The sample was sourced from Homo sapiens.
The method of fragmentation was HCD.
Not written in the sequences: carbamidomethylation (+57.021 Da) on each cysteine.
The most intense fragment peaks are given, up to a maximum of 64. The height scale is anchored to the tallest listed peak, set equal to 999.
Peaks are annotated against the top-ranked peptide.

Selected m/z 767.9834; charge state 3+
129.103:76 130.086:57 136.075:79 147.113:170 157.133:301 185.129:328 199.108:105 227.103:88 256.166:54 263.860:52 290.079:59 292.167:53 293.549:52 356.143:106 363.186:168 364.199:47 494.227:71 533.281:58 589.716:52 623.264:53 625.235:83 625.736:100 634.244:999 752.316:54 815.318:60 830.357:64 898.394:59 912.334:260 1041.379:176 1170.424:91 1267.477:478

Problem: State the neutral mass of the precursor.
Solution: With 1.00728 as the proton mass, (m/z − 1.00728) × 3 = 2300.928 Da.

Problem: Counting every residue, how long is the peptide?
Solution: A total of 21 residues.

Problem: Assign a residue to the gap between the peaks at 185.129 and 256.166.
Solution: Between the peaks lies a gap of 71.037, matching alanine (A), for which the residue mass is 71.037.

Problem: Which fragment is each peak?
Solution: 129.103 = y1-18, 130.086 = y1-17, 147.113 = y1, 157.133 = a2, 185.129 = b2, 199.108 = internal TP, 227.103 = internal PE, 256.166 = b3, 290.079 = internal EC, 356.143 = internal PEE, 363.186 = y3, 494.227 = y4, 623.264 = y5, 625.235 = y10-18(2+), 625.736 = y10-17(2+), 634.244 = y10(2+), 752.316 = y6, 815.318 = y14(2+), 830.357 = b9-17, 912.334 = y7, 1041.379 = y8, 1170.424 = y9, 1267.477 = y10

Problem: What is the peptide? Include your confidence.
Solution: ALASSENSSSTPEECEEMSEK
Estimated probability: 99%
Other candidates: -

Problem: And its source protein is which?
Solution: Nucleolar protein 56 (NOP56, O00567), residues 458 to 478.

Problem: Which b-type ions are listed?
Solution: b2 and b3.

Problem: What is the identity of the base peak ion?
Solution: Ion y10(2+) is the peak at m/z 634.244: the last 10 residues (PEECEEMSEK), charge 2+.

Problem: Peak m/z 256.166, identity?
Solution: Identity of m/z 256.166: b3 - the first 3 residues (ALA), charge 1+.